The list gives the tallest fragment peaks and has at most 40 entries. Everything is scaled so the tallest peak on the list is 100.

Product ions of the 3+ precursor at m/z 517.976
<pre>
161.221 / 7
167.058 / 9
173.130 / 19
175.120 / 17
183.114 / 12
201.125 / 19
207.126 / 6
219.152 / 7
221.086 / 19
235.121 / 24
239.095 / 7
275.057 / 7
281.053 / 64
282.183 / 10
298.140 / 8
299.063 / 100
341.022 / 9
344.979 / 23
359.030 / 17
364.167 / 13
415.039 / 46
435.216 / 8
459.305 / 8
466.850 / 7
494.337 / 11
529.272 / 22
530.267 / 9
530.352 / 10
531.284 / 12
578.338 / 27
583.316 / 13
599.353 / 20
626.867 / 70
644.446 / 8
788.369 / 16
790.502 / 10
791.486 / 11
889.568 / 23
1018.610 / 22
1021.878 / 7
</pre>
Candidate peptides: {"VTVPHEVFLAK[Carbamidomethyl]VR": "moderate"}
Observed mass: 1550.906 Da
Explained peaks:
ion	m/z
a2	173.130
y1	175.120
b2-18	183.114
b2	201.125
b3-18	282.183
y3	459.305
y9^2	578.338
y10^2	626.867
y6	790.502
y7	889.568
y8	1018.610

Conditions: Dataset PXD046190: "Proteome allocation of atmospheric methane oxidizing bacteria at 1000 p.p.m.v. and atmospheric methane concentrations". Species in the dataset: Methylocystis rosea SV97 and Methylocapsa palsarum. Sample details: strain: MG08; material: cells from filter culture. Digestion: trypsin. Peptides were fragmented with HCD and the spectra were recorded on Orbitrap Exploris 480.